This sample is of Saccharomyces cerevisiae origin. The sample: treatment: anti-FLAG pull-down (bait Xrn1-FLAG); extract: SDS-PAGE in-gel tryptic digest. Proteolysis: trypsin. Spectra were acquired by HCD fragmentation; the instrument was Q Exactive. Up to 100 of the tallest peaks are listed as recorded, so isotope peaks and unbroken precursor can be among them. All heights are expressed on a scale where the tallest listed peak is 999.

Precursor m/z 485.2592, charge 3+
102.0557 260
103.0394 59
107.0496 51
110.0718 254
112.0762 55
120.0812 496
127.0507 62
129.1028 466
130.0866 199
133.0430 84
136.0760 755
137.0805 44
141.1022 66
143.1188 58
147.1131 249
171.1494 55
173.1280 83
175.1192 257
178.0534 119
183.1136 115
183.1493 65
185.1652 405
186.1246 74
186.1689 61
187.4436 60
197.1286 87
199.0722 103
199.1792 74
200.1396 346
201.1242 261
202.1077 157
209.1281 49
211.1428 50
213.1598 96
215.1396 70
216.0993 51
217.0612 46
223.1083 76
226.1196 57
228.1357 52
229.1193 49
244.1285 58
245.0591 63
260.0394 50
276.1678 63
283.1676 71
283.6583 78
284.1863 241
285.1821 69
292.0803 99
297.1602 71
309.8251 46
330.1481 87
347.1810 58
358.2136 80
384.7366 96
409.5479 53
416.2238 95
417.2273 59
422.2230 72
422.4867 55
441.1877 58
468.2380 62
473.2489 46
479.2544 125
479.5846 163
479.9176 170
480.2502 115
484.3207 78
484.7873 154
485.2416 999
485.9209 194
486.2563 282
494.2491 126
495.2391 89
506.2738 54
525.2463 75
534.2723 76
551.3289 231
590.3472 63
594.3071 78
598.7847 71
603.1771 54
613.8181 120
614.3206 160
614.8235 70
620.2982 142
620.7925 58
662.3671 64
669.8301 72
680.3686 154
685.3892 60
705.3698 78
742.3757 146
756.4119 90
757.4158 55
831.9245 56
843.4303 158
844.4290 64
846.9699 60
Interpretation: QVHFVYETFRK [98%]
Modifications: none
Elemental formula: C69H100N18O17
Monoisotopic mass: 1452.7514 Da
Precursor mass error: +3.0 ppm
Matched intensity: 42%
Backbone bonds with an ion: 5 of 10
Protein: ATP-dependent RNA helicase HCA4 (HCA4, P20448)
Position in protein: 303-313
Taxon: Saccharomyces cerevisiae
Stretches of unproven order: Q1-V2, H3-V5, T8-R10
Fragment matches: 136.0760 Y immonium, 120.0812 F immonium, 129.1028 y(1)-H2O, 200.1396 a(2), 102.0557 E immonium, 110.0718 H immonium, 147.1131 y(1), 551.3289 y(4), 130.0866 y(1)-NH3, 479.9176 precursor-NH3+++ M+1, 479.5846 precursor-NH3+++, 614.3206 y(9)++ M+1, 843.4303 y(6), 680.3686 y(5), 494.2491 b(4)-H2O, 479.2544 precursor-H2O+++, 613.8181 y(9)++, 480.2502 precursor-NH3+++ M+2, 495.2391 b(4)-NH3, 594.3071 b(5)-NH3, 422.2230 y(6)++, 297.1602 b(5)-H2O++, 614.8235 y(9)++ M+2, 662.3671 y(5)-H2O, 844.4290 y(6) M+1, 276.1678 y(4)++, 347.1810 b(3)-H2O, 409.5479 y(9)+++, 228.1357 b(2), 137.0805 Y immonium M+1